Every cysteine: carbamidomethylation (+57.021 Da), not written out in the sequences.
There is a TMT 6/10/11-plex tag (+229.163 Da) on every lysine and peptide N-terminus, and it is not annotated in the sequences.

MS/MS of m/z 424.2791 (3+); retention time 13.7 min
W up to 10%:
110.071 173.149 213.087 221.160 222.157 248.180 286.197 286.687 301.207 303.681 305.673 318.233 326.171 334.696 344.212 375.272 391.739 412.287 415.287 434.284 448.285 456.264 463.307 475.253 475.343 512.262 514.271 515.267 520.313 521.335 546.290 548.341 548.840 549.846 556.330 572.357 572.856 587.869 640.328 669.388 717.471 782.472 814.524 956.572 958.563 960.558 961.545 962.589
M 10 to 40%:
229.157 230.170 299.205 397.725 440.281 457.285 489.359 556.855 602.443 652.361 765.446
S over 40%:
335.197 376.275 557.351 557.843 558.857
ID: ARPDLIK, secure, 99%
Calculated monoisotopic mass: 1269.8175 Da | Intensity explained: 53% | Species: Chaetomium thermophilum | Order not shown by the fragments: none
Peak assignments: b4++ = 335.197; y1+ = 376.275; y3+ = 602.443; y2+ = 489.359; b4-NH3+ = 652.361; cleaved tag = 230.170; b2-NH3+ = 440.281; b5-NH3+ = 765.446; b2++ = 229.157; internal PD = 213.087; y5+ = 814.524; b5++ = 391.739; b4+ = 669.388; b6++ = 448.285; y4+ = 717.471; b1+ = 301.207; b5+ = 782.472; internal PDL = 326.171

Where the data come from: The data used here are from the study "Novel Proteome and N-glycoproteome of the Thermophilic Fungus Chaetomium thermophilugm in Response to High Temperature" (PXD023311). The analysed material came from Thermochaetoides thermophila. Recorded for this sample: strain: CGMCC 3.17990; material: mycelium; medium: CCM medium; time: 3 days growth; temperature: 30, 50 and 55 °C mixed in one TMT set; fraction: 16. Digestion: trypsin. Instrument: Q Exactive Plus, HCD.